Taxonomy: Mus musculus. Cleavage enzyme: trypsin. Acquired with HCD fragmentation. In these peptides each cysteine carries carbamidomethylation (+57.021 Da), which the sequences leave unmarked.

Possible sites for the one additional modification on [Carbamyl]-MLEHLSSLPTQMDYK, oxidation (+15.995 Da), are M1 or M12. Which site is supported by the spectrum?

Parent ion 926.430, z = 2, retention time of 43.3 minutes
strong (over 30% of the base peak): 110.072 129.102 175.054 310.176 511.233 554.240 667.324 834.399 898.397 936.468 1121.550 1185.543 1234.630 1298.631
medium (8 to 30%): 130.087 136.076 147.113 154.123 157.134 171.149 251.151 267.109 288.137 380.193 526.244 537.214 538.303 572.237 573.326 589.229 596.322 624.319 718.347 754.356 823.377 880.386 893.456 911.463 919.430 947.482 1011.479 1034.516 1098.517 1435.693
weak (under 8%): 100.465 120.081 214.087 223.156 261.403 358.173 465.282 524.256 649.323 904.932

Putting the modification on M12 matches b4 at 554.240, y7 at 898.397 and y10 at 1185.543; putting it on M1 does not. The modified site is M12, giving [Carbamyl]-MLEHLSSLPTQM[Oxidation]DYK.

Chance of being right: 90%
Assignments: y1 = 147.113, y2 = 310.176, y4 = 572.237, y7 = 898.397, y8 = 1011.479, y9 = 1098.517, y10 = 1185.543, y11 = 1298.631, y12 = 1435.693, y12++ = 718.347, b1 = 175.054, b2 = 288.137, b4 = 554.240, b5 = 667.324, b6 = 754.356, y1-H2O = 129.102, y1-NH3 = 130.087, y7-CH4SO = 834.399, y7-H2O = 880.386, y8-CH4SO = 947.482, y9-CH4SO = 1034.516, y10-CH4SO = 1121.550, y11-CH4SO = 1234.630, b7-H2O = 823.377, b8-H2O = 936.468, a4 = 526.244, internal-HL-CO = 223.156, internal-HL = 251.151, internal-EH = 267.109, internal-LEH = 380.193, internal-PTQM[Oxidation]D = 589.229, imm H = 110.072, imm Y = 136.076